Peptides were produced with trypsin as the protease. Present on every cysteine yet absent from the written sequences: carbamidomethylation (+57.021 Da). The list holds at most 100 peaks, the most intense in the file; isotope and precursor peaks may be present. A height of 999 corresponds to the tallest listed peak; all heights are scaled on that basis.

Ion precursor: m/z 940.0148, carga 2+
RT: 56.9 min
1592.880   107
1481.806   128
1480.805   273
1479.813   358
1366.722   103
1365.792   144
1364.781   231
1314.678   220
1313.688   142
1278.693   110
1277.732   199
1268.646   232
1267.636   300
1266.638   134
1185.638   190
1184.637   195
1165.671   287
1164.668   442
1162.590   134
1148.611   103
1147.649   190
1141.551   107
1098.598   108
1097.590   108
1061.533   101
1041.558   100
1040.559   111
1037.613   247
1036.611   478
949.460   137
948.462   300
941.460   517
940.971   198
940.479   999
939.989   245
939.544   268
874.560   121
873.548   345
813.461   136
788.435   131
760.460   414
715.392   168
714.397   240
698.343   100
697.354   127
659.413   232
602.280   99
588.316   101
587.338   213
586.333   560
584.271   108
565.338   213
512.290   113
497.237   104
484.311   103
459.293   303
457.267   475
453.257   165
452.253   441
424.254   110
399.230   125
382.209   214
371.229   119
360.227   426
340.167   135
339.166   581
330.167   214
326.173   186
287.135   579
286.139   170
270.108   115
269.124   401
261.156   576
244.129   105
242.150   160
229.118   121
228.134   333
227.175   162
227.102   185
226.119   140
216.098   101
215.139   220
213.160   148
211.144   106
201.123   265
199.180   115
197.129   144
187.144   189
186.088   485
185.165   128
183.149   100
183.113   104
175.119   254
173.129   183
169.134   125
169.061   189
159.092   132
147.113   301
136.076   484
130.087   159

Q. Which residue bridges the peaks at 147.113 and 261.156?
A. Taking the difference yields 114.043, in agreement with asparagine (N), residue mass 114.043.

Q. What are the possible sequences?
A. GQTLDSLQYLTSLVVNK
Certainty: 99%
Alternative assignments: n/a

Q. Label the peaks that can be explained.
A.
130.087  y1-NH3
136.076  immonium Y
147.113  y1
169.061  b2-NH3
173.129  SL-CO internal
183.113  SL-H2O internal
185.165  LV-CO internal
186.088  b2
187.144  TL-CO internal
197.129  TL-H2O internal
201.123  SL internal
213.160  LV internal
215.139  TL internal
229.118  LD internal
242.150  LQ internal
244.129  y2-NH3
261.156  y2
269.124  b3-H2O
270.108  b3-NH3
287.135  b3
330.167  TLD internal
360.227  y3
382.209  b4-H2O
459.293  y4
497.237  b5-H2O
584.271  b6-H2O
602.280  b6
659.413  y6
697.354  b7-H2O
698.343  b7-NH3
760.460  y7
788.435  y14-NH3++
873.548  y8
1036.611  y9
1037.613  y9 iso1
1147.649  y10-NH3
1164.668  y10
1165.671  y10 iso1
1277.732  y11
1364.781  y12
1365.792  y12 iso1
1479.813  y13
1480.805  y13 iso1
1481.806  y13 iso2
1592.880  y14

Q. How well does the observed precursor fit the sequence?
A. Using the theoretical m/z of 940.0122, one obtains an error of +2.8 ppm.

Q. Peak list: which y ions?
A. y1, y2, y3, y4, y6, y7, y8, y9, y10, y11, y12, y13 and y14.

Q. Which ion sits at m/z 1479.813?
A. m/z 1479.813 is due to y13, that is, the last 13 residues (DSLQYLTSLVVNK), charge 1+.

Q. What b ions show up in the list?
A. b2, b3 and b6.